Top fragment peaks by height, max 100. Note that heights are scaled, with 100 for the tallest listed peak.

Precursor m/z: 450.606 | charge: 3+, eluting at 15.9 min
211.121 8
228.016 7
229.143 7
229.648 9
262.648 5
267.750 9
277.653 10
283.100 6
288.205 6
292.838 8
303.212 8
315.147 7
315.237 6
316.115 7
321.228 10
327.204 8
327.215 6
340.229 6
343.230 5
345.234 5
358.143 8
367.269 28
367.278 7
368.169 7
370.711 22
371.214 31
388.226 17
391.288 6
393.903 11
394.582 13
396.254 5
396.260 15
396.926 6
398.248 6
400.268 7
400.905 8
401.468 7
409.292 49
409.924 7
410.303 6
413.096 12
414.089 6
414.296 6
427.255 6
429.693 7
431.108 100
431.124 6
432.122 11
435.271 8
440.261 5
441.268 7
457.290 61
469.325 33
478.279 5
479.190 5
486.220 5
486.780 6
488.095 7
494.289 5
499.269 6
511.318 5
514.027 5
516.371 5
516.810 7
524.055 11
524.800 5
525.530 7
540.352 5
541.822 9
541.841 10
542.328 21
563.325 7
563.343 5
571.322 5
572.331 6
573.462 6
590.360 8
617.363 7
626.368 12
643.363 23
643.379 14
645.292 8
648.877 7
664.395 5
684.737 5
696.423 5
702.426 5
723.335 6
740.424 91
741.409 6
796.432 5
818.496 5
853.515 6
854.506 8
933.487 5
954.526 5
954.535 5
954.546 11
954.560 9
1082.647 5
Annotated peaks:
303.212  y(2)+
400.268  y(3)+
457.290  y(4)+
229.143  y(4)++
643.363  y(5)+
740.424  y(6)+
370.711  y(6)++
853.515  y(7)+
427.255  y(7)++
954.546  y(8)+
1082.647  y(9)+
541.822  y(9)++
590.360  y(10)++
393.903  y(10)+++
396.260  b(4)+
440.261  y(4)-NH3+
617.363  y(11)-NH3++
327.204  internal PKT
Best match: VAPKTLPWGPKR
Confidence: 99%
Formula: C64H104N18O14 | Calculated monoisotopic mass: 1348.7979 Da | Backbone bonds with an ion: 9 of 11 | Protein: Vigilin (Hdlbp, Q8VDJ3)

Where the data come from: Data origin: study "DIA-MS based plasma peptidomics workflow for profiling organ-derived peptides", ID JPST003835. The sample was prepared from Mus musculus. Recorded for this sample: material: kidney; extract: endogenous peptide extract. Data were acquired on peptides that had not been treated with a protease. For these measurements the instrument was timsTOF HT.